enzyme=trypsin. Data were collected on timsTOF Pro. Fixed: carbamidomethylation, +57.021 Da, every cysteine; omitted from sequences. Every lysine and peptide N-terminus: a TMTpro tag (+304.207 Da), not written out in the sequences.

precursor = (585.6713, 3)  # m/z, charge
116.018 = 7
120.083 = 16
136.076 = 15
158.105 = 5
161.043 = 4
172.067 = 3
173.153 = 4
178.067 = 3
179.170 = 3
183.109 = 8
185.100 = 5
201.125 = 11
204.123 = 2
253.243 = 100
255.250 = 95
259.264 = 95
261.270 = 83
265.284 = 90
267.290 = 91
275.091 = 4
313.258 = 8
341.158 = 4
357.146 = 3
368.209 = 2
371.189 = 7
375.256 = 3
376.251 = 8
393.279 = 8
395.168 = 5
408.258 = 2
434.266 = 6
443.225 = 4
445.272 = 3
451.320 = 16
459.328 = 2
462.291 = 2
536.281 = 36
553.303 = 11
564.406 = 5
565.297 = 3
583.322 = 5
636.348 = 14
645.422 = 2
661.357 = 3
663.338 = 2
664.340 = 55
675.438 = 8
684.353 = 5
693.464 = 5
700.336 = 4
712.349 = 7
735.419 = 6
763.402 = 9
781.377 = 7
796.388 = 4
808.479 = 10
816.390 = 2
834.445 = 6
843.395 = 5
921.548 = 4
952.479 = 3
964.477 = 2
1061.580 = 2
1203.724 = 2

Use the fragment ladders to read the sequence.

The precursor at m/z 585.6713, charge 3+, has a neutral mass of 1753.992 Da.

y series read C-terminus first; origin at water plus a proton (19.018):
y1 451.320: +432.302 = K(+304.21)
y2 564.406: +113.086 = L/I
y4 808.479: +244.073 = tentatively D + E, or M(+15.99) + P, order unknown
y5 921.548: +113.069 = L/I
What remains between the final y ion and the whole peptide (MH+)? 833.45 = residues not identified by this step

b ions in order from the N-terminus, measured from a proton (1.007):
b1 376.251: +375.244 = A with the terminal +304.21
b2 536.281: +160.030 = C(+57.02)
b3 664.340: +128.059 = Q
b4 763.402: +99.062 = V
b5 834.445: +71.043 = A

Partial sequence: ACQVAL[244.073]LK. L is written for L/I.

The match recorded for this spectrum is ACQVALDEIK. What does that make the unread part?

244.073 = DE (calculated 244.070)
Whole peptide: calculated 1753.989 Da, measured 1753.992.

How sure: very high
Peak assignments: [(664.34, "b3"), (536.28, "b2"), (451.32, "y1"), (636.35, "a3"), (808.48, "y4"), (763.40, "b4"), (376.25, "b1"), (675.44, "y3-H2O"), (834.45, "b5"), (564.41, "y2"), (921.55, "y5")]